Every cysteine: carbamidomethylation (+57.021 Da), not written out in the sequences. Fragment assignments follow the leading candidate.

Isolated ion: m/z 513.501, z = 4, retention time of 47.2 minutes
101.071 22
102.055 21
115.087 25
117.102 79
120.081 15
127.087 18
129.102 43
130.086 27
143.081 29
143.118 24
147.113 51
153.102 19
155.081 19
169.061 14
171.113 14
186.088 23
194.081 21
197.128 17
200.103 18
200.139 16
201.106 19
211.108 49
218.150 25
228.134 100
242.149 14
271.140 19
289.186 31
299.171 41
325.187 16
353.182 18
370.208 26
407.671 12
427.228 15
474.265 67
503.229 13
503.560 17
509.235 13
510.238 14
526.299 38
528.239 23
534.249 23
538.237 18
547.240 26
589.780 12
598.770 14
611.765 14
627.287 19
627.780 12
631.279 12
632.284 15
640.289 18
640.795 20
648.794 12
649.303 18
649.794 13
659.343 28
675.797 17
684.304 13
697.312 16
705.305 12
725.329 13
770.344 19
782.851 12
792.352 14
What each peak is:
- 101.071: Q immonium
- 102.055: E immonium
- 115.087: int. AA-CO
- 127.087: int. GP-CO
- 129.102: y(1)-H2O+
- 130.086: y(1)-NH3+
- 143.081: int. AA
- 143.118: int. AV-CO
- 147.113: y(1)+
- 155.081: int. GP
- 171.113: int. AV
- 186.088: int. GQ
- 200.103: int. QA
- 200.139: a(2)+
- 211.108: b(2)-NH3+
- 218.150: y(2)+
- 228.134: b(2)+
- 242.149: int. AAV
- 271.140: int. QAA
- 289.186: y(3)+
- 299.171: b(3)+
- 325.187: int. AVGP
- 353.182: b(4)-NH3+
- 370.208: b(4)+
- 474.265: y(5)+
- 526.299: b(6)+
- 534.249: y(11)++
- 589.780: y(12)-H2O++
- 598.770: y(12)++
- 640.289: y(13)-H2O++
- 640.795: y(13)-NH3++
- 649.303: y(13)++
- 659.343: y(7)+
- 782.851: y(16)-H2O++
- 792.352: y(8)-H2O+
Likeliest peptide: VQAAVGPMTESLGEGQGQAAK with a sodium ion in place of a proton (+21.982 Da) (unlocalised) (0.90)

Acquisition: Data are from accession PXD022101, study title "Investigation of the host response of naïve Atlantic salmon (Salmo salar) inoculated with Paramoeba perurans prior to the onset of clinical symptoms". Sample from Salmo salar. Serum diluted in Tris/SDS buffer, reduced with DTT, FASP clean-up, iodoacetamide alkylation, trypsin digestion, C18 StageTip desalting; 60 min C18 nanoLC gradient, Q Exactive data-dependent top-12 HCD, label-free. Recorded for this sample: material: blood serum. Proteolysis was carried out with trypsin. For these measurements the instrument was Q Exactive and fragmentation was done by HCD.